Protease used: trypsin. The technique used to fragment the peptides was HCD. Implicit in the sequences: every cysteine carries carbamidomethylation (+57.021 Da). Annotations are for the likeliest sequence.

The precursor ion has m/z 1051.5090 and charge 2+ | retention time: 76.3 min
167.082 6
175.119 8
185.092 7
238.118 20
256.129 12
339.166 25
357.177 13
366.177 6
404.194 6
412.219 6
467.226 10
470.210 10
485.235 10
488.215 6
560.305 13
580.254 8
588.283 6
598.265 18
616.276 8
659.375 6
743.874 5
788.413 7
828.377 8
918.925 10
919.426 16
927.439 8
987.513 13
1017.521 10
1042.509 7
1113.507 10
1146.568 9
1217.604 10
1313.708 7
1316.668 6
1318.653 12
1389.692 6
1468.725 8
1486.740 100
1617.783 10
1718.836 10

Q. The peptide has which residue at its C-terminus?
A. Lysine [K].

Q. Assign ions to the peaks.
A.
y5: 560.305
y6: 659.375
y7: 788.413
y9: 1017.521
y10: 1146.568
y11: 1217.604
y12: 1318.653
y13: 1389.692
y14: 1486.740
y14^2: 743.874
y15: 1617.783
y16: 1718.836
b6: 485.235
b7: 616.276
y14-18: 1468.725
b5-18: 366.177
b6-18: 467.226
b7-18: 598.265
a7: 588.283
precursor-18^2: 1042.509
int(PS-18): 167.082
int(PS): 185.092
int(APS-18): 238.118
int(APS): 256.129
int(QEV-18): 339.166
int(QEV): 357.177
int(PSATM): 488.215

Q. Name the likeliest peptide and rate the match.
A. GAPSATMPATAETQEVADQVK
Reliability: 99%

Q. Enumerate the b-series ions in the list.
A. b6 and b7.